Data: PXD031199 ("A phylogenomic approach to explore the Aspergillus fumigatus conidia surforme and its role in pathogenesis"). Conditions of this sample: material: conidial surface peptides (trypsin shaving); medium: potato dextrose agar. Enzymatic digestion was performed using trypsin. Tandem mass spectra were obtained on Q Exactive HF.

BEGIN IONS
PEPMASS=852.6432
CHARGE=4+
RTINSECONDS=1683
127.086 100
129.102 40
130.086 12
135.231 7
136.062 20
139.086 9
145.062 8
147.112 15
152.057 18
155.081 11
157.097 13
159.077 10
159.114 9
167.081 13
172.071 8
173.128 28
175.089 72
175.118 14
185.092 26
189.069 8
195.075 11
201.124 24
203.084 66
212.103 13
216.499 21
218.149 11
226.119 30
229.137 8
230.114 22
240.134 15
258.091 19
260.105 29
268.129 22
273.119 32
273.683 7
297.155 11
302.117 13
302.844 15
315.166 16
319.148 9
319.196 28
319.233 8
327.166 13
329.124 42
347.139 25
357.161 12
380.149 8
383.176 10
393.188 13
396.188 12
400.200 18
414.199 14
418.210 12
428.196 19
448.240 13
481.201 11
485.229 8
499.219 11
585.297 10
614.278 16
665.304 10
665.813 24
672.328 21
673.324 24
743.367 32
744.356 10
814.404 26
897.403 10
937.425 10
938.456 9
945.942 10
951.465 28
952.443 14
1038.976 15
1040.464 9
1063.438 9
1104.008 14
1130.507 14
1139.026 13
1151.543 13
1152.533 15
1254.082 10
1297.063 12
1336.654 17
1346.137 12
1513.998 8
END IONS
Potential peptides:
1) AMGSVTGNPSTQAEGESTHTQGKAEHAASHETAK: 99%
Mods: none
Chemical formula: C137H219N45O55S
Precursor mass error: -0.2 ppm
Share of listed intensity explained: 45%
Bond coverage: 16 of 33
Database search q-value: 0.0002
Precursor neutral mass: 3406.544 Da
Residues the ladder does not order: A1-M2, V5-Q12, A13-E14, G15-Q21, G22-K23, A24-E25
Assignments: a2 175.09; b2 203.08; b4-H2O 329.12; y1-H2O 129.10; y7 743.37; int TGN 273.12; b3 260.11; y3 319.20; y9 951.47; y8 814.40; b4 347.14; y2-NH3 201.12; int AAS 230.11; y6 672.33; b5-H2O 428.20; y13 1336.65; int PSTQAE 614.28; y20 2+ 1038.98; y1 147.11; int PSTQ 414.20; y22-NH3 2+ 1130.51; int AAS-H2O 212.10; y22 2+ 1139.03; y11 1151.54; y4 448.24; y1-NH3 130.09; y2 218.15; y5 585.30